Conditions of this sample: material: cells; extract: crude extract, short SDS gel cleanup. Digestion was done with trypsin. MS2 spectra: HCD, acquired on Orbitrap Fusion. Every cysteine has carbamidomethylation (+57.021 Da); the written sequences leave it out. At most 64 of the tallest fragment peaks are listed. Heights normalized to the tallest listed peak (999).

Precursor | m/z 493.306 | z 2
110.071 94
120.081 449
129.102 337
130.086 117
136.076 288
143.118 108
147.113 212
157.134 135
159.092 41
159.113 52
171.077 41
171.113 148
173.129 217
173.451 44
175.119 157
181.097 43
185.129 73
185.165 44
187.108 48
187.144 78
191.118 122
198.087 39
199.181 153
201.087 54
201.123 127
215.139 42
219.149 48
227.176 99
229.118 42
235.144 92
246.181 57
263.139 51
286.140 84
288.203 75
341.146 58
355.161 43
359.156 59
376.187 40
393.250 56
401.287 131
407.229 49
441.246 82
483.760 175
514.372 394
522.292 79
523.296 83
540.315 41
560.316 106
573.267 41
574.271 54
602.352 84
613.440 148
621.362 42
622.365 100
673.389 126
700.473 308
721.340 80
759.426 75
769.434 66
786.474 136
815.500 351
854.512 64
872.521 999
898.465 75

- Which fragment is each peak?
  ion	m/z
a(2)	143.118
b(2)	171.113
y(1)	175.119
b(3)	286.140
y(2)	288.203
b(4)-H2O	355.161
internal GDSV	359.156
y(3)	401.287
y(4)	514.372
y(5)	613.440
y(6)	700.473
y(7)	815.500
y(8)-H2O	854.512
y(8)	872.521

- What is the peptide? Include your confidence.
  IGDSVIIIR
How sure: firm

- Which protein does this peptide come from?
  DNA ligase (ligA1, A0AA86DYF5, Sulfurospirillum multivorans), residues 361 to 369.

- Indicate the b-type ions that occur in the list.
  b2 and b3.